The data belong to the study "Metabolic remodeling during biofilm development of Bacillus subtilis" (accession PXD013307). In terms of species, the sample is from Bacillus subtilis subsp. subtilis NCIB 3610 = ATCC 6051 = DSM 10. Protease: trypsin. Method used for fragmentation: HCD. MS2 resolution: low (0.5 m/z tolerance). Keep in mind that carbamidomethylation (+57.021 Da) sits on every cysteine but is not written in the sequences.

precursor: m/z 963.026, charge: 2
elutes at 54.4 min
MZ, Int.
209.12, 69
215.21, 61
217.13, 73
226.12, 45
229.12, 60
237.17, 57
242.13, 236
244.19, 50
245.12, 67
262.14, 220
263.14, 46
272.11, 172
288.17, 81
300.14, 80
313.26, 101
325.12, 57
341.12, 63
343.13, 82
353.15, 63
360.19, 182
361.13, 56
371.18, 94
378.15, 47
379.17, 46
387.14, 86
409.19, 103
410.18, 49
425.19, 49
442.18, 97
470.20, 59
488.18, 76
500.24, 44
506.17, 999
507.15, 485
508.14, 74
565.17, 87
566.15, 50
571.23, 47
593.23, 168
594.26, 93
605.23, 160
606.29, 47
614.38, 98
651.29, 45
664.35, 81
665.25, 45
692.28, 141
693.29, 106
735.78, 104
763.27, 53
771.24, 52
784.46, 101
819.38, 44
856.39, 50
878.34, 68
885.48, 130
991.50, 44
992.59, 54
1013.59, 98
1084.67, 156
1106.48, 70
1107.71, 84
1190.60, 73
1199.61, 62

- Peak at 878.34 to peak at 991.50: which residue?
  The distance between the peaks is 113.16, which fits the residue mass of leucine or isoleucine (L/I), 113.08.

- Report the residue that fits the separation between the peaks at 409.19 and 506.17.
  Between the peaks lies a gap of 96.98, matching proline (P), for which the residue mass is 97.05.

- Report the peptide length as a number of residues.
  18 residues in total.

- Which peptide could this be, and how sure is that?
  TIGLAHVADLDTIVPFDK, 0.99

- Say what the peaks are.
  - y2-NH3, 245.12
- y2, 262.14
- b3, 272.11
- y3, 409.19
- y4-H2O, 488.18
- y4, 506.17
- a6, 565.17
- b6, 593.23
- y5, 605.23
- y5+i, 606.29
- a7, 664.35
- b7, 692.28
- y13²⁺, 735.78
- b8, 763.27
- y7, 819.38
- b9, 878.34
- b10, 991.50
- b11, 1106.48

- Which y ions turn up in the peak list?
  y2, y3, y4, y5, y7 and y13.